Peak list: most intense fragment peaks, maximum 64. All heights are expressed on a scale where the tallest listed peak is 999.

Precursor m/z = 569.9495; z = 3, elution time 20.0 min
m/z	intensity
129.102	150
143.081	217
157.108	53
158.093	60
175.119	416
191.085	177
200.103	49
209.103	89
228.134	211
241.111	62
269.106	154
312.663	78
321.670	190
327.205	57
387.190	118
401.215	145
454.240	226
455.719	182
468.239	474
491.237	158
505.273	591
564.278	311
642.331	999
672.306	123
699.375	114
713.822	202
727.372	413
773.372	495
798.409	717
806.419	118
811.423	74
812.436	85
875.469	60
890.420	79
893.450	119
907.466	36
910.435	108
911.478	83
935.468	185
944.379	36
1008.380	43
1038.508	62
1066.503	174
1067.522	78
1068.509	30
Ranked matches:
- RALEQEAHMHSTAAR, probability 90%
Modifications: none
Explained intensity: 76%
Bonds covered: 6 of 14
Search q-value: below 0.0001
Protein's organism: Mus musculus
Precursor neutral mass: 1706.827 Da
Explained peaks:
- 143.081: internal AA
- 157.108: y1-H2O
- 158.093: y1-NH3
- 175.119: y1
- 209.103: internal AH
- 241.111: internal HM-CO
- 269.106: internal HM
- 312.663: y6-H2O 2+
- 321.670: y6 2+
- 387.190: y7 2+
- 401.215: y4-NH3
- 455.719: y8 2+
- 468.239: b8 2+
- 491.237: y9 2+
- 505.273: y5
- 564.278: parent-NH3 3+
- 642.331: y6
- 699.375: a6
- 727.372: b6
- 773.372: y7
- 798.409: b7
- 910.435: y8
- 935.468: b8
- 1038.508: a9
- 1066.503: b9

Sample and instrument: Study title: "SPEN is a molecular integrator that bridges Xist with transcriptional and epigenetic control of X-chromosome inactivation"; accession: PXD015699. Sampled organism(s): Mus musculus. Conditions of this sample: material: nuclear extract; extract: GFP-trap immunoprecipitate. Protein cleavage by trypsin. Acquisition details: instrument Q Exactive HF-X, fragmentation HCD.